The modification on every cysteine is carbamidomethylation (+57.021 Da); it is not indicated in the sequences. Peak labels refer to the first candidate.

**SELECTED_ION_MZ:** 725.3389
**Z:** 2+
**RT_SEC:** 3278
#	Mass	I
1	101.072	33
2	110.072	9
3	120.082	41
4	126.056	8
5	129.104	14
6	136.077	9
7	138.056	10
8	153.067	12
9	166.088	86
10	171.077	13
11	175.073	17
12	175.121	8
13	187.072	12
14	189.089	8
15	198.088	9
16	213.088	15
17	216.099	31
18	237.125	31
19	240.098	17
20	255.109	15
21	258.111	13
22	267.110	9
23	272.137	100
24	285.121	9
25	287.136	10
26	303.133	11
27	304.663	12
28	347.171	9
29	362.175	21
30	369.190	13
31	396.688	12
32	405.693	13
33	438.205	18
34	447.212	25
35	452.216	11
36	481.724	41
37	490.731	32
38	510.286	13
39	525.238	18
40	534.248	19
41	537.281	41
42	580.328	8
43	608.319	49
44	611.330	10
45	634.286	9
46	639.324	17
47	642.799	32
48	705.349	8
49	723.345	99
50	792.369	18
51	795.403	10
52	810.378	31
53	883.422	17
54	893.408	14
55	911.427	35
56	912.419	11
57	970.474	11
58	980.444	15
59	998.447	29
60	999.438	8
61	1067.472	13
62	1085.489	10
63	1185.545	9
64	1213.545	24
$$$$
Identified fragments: 101.072 Q immonium, 120.082 F immonium, 166.088 y_1, 171.077 int ST-H2O, 175.073 int SS, 187.072 int AD, 189.089 int ST, 198.088 int SQ-H2O, 213.088 int DP, 216.099 int SQ, 237.125 y_2, 255.109 b_2-NH3, 258.111 int AAD, 272.137 b_2, 285.121 int SSQ-H2O, 287.136 int SQA, 303.133 int SSQ, 347.171 y_3-H2O, 362.175 b_7++, 369.190 b_3, 396.688 b_8-H2O++, 405.693 b_8++, 447.212 b_9-H2O++, 452.216 y_4, 490.731 b_10-H2O++, 534.248 b_11-H2O++, 537.281 b_5, 580.328 a_6, 608.319 b_6, 634.286 b_13-NH3++, 642.799 b_13++, 723.345 b_7, 792.369 b_8-H2O, 810.378 b_8, 893.408 b_9-H2O, 911.427 b_9, 980.444 b_10-H2O, 1067.472 b_11-H2O, 1085.489 b_11, 1213.545 b_12
Proposed peptides:
- RDPPAADSTSSQAF | 99%
Mods: none | Formula: C60H92N18O24 | Theoretical neutral mass: 1448.6532 Da | Precursor error: +6.9 ppm | Intensity explained: 75% | Species: Mus musculus | Neutral mass: 1448.663 Da | Specificity: one end was not made by the enzyme | Residues whose order the peaks leave open: R1-D2, P4-A5

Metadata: Sample origin: Mus musculus. Study of the proteome of extracellular vesicles released by wild-type mouse AML12 hepatocytes, examining fibronectin (FN1) as an EV constituent. EVs were purified from serum-free conditioned medium by differential ultracentrifugation and analysed by shotgun proteomics; no comparison groups are present in the deposited runs. Experimental condition: strain: AML12; material: extracellular vesicles from hepatocyte conditioned medium; genotype: wild type; medium: serum-free medium; time: 48 h conditioning; extract: ultracentrifugation EV pellet. The digest was prepared with trypsin. Acquisition instrument: Q Exactive.